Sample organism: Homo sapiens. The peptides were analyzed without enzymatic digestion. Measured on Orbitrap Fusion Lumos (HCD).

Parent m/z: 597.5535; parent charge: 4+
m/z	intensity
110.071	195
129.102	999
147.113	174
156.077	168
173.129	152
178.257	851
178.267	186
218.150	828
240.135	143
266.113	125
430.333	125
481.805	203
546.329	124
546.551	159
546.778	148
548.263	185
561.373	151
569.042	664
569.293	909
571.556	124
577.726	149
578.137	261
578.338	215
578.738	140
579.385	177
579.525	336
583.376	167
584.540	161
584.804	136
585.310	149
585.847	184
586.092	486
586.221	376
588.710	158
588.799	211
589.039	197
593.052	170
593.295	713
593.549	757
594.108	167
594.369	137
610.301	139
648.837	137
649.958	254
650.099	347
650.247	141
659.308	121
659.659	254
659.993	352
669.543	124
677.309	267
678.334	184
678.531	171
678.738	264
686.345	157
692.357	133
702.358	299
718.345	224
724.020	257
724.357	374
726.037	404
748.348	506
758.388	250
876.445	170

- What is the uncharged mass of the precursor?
  First m/z − 1.00728, then × 4: 2386.185 Da.

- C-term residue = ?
  Lysine, symbol K.

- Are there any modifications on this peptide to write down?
  The answer is no.

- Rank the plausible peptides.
  NPAKNRDASTLQSQKAEGTGDAK
Confidence: 0.99

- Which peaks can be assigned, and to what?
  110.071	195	?
129.102	999	y1-H2O
147.113	174	y1
156.077	168	?
173.129	152	?
178.257	851	?
178.267	186	?
218.150	828	y2
240.135	143	?
266.113	125	b3-NH3
430.333	125	?
481.805	203	?
546.329	124	?
546.551	159	?
546.778	148	?
548.263	185	y6
561.373	151	?
569.042	664	y22(4+)
569.293	909	y22(4+) M+1
571.556	124	?
577.726	149	?
578.137	261	?
578.338	215	?
578.738	140	?
579.385	177	?
579.525	336	?
583.376	167	?
584.540	161	?
584.804	136	b11(2+)
585.310	149	b11(2+) M+1
585.847	184	?
586.092	486	?
586.221	376	?
588.710	158	?
588.799	211	?
589.039	197	?
593.052	170	prec-H2O(4+)
593.295	713	prec-NH3(4+)
593.549	757	prec-NH3(4+) M+1
594.108	167	?
594.369	137	?
610.301	139	y12(2+)
648.837	137	b12(2+)
649.958	254	?
650.099	347	?
650.247	141	?
659.308	121	?
659.659	254	y19(3+)
659.993	352	y19(3+) M+1
669.543	124	?
677.309	267	y7
678.334	184	?
678.531	171	?
678.738	264	?
686.345	157	?
692.357	133	b13(2+)
702.358	299	y20(3+)
718.345	224	?
724.020	257	b21(3+)
724.357	374	b21(3+) M+1
726.037	404	y21(3+)
748.348	506	y8
758.388	250	y22(3+)
876.445	170	y9